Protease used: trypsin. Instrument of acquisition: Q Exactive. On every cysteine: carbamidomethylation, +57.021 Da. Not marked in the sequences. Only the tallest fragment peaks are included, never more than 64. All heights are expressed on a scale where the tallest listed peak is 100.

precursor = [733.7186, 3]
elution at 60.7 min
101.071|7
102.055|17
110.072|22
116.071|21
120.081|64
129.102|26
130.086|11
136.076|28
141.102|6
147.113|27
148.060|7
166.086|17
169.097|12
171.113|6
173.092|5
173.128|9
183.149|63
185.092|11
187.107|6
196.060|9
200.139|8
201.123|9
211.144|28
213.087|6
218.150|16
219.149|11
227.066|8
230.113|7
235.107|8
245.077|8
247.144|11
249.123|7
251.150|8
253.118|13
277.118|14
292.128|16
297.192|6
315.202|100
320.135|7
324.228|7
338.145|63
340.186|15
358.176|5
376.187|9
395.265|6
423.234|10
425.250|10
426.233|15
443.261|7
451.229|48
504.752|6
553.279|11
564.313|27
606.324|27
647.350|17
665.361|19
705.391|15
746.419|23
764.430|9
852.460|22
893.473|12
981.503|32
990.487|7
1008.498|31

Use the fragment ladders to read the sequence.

Precursor: m/z 733.7186; charge: 3+; neutral mass: 2198.134 Da.

y series | from C-terminus | start H2O + H+ (19.018):
y1 147.113: +128.095 = K
y2 218.150: +71.037 = A
y3 315.202: +97.052 = P
y4 443.261: +128.059 = Q
y5 606.324: +163.063 = Y
y6 705.391: +99.067 = V
y7 852.460: +147.069 = F
y8 981.503: +129.043 = E
The whole peptide (MH+) lies 1217.64 above the last y ion, matching an unassigned stretch

Beginning at a proton (1.007), read the b ions from the N-terminus:
b 338.145: +337.138 = an unassigned stretch
b 451.229: +113.084 = L/I
b 564.313: +113.084 = L/I
b 665.361: +101.048 = T
b 764.430: +99.069 = V
b 893.473: +129.043 = E
b 1008.498: +115.025 = D

Joining the ladders at b 1008.498 and y 981.503: 210.15 = a mass that would fit L/I + P

Partial sequence: [gap 337.138]LLTVED[gap 210.15]EFVYQPAK. L = Leu or Ile.

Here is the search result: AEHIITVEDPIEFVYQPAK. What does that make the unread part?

AEH accounts for the 337.138 gap (calc. 337.139).
PI accounts for the 210.15 gap (calc. 210.137).
Calculated mass 2198.126 Da; observed 2198.134 Da.

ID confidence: very high
Annotation: 101.071 = imm. Q | 102.055 = imm. E | 110.072 = imm. H | 120.081 = imm. F | 129.102 = y1-H2O | 130.086 = y1-NH3 | 136.076 = imm. Y | 141.102 = internal PA-CO | 147.113 = y1 | 169.097 = internal PA | 173.092 = a2 | 183.149 = internal PI-CO | 185.092 = internal DP-CO | 200.139 = y2-H2O | 201.123 = y2-NH3 | 211.144 = internal PI | 213.087 = internal DP | 218.150 = y2 | 219.149 = internal FV-CO | 227.066 = internal ED-H2O | 245.077 = internal ED | 247.144 = internal FV | 249.123 = internal EF-CO | 251.150 = internal HI | 277.118 = internal EF | 292.128 = internal YQ | 297.192 = y3-H2O | 315.202 = y3 | 320.135 = b3-H2O | 338.145 = b3 | 340.186 = internal PIE | 358.176 = internal EFV-H2O | 376.187 = internal EFV | 423.234 = a4 | 425.250 = y4-H2O | 426.233 = y4-NH3 | 443.261 = y4 | 451.229 = b4 | 504.752 = b9++ | 553.279 = b10++ | 564.313 = b5 | 606.324 = y5 | 647.350 = b6-H2O | 665.361 = b6 | 705.391 = y6 | 746.419 = b7-H2O | 764.430 = b7 | 852.460 = y7 | 893.473 = b8 | 981.503 = y8 | 990.487 = b9-H2O | 1008.498 = b9